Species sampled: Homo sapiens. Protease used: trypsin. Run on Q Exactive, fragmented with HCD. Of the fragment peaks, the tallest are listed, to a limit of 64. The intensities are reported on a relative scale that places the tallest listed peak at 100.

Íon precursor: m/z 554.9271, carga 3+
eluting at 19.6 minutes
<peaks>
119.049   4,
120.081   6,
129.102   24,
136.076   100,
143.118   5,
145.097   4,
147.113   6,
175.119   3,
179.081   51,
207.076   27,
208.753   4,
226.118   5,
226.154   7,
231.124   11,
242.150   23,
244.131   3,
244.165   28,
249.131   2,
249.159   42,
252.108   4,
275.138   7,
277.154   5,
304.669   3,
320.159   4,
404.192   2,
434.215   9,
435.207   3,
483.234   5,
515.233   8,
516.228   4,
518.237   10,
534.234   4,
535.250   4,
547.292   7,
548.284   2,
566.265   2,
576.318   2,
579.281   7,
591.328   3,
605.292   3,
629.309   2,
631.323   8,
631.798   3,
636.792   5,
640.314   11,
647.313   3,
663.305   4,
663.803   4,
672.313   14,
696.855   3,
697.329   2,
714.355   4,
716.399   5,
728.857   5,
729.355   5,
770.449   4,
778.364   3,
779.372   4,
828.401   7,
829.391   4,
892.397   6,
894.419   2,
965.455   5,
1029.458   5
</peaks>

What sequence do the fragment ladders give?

The precursor's neutral mass is 1661.759 Da, given m/z 554.9271 and charge 3+.

y series, read from the C-terminus, beginning at water plus a proton (19.018):
y1 147.113: +128.095 = K
y2 244.165: +97.052 = P
y3 404.192: +160.027 = C(+57.02)
y 518.237: +114.045 = maybe N, or G + G
y 631.323: +113.086 = L/I
y 778.364: +147.041 = M(+15.99)
y 892.397: +114.033 = N
y 1029.458: +137.061 = H
Gap between the last y ion and the whole peptide (MH+): 633.31 = an unread stretch

Take a proton (1.007) as the start and read the b series from the N-terminus:
b1 207.076: +206.069 = Y with the terminal +43.01
b2 320.159: +113.083 = L/I

Across the two ladders, b 320.159 to the complement of y 1029.458: 314.16 = maybe K + W, or Q + W; order not shown

Result: (+43.01)-YL[314.16]HNM(+15.99)L[114.045]C(+57.02)PK, incomplete where a mass is shown. L is written for L/I.

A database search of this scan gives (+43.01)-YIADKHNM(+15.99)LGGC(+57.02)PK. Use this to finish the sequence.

314.16 Da is ADK, whose residues add up to 314.159.
114.045 Da is GG, whose residues add up to 114.043.
Total: 1661.765 Da calculated, 1661.759 Da from the precursor.

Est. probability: 85%
Annotation: 129.102 y1-H2O | 136.076 Y immonium | 147.113 y1 | 179.081 a1 | 207.076 b1 | 226.154 y2-H2O | 244.131 int. DK | 244.165 y2 | 252.108 int. HN | 320.159 b2 | 404.192 y3 | 483.234 y9-CH4SO++ | 515.233 y9++ | 518.237 y5 | 579.281 y10++ | 631.323 y6 | 636.792 y11++ | 640.314 y12-CH4SO++ | 663.305 y12-H2O++ | 663.803 y12-NH3++ | 672.313 y12++ | 696.855 y13-CH4SO++ | 714.355 y7-CH4SO | 728.857 y13++ | 729.355 y13++ isotope | 778.364 y7 | 828.401 y8-CH4SO | 892.397 y8 | 965.455 y9-CH4SO | 1029.458 y9